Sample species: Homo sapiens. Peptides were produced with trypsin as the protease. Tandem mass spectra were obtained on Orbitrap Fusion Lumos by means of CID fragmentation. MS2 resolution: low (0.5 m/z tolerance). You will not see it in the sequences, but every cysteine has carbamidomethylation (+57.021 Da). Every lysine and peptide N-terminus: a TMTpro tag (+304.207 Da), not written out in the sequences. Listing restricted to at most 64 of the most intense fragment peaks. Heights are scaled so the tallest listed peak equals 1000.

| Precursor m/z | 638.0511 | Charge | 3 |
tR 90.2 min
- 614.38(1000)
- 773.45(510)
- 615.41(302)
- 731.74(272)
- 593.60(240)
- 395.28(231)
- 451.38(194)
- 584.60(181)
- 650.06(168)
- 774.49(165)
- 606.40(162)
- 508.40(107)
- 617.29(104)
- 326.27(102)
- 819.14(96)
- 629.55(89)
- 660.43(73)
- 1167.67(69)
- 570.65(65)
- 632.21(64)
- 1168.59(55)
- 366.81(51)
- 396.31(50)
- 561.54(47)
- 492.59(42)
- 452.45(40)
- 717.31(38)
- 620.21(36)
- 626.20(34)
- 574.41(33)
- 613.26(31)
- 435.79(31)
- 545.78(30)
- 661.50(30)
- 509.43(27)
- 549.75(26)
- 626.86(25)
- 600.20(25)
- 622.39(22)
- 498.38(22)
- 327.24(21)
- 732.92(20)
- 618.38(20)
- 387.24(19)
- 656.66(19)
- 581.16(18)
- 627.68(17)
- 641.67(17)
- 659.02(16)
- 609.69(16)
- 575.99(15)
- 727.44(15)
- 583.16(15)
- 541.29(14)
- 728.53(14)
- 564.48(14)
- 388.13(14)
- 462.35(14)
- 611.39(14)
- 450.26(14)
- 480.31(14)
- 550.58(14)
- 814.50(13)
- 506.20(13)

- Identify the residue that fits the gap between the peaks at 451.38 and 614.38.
  The spacing of 163.00 matches tyrosine (Y), whose residue mass is 163.06.

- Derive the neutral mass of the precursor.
  That works out to 1911.131 Da: (m/z − 1.00728) × 3.

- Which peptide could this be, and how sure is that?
  1. QQVLPLDSIYK, 0.99

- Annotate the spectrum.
  y1 +K at 451.38 | y2 +Y at 614.38 | y7++ at 570.65 | y8++ +L at 626.86 | b3 +QQV at 660.43 | b4 +L at 773.45 | b5++ +P at 435.79 | b7++ +LD at 549.75 | b8++ +S at 593.60 | b9++ +I at 650.06 | b8-H2O at 1167.67 | b8-H2O++ at 584.60 | b10++ or y10-H2O++ at 731.74 | y1 isotope at 452.45 | y2 isotope at 615.41 | b3 isotope at 661.50 | b4 isotope at 774.49 | b8-H2O isotope at 1168.59

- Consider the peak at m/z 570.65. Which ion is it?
  Peak at m/z 570.65, assigned y7++: the last 7 residues (PLDSIYK), charge 2+.

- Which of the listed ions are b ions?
  b3, b4, b5, b7, b8 and b9.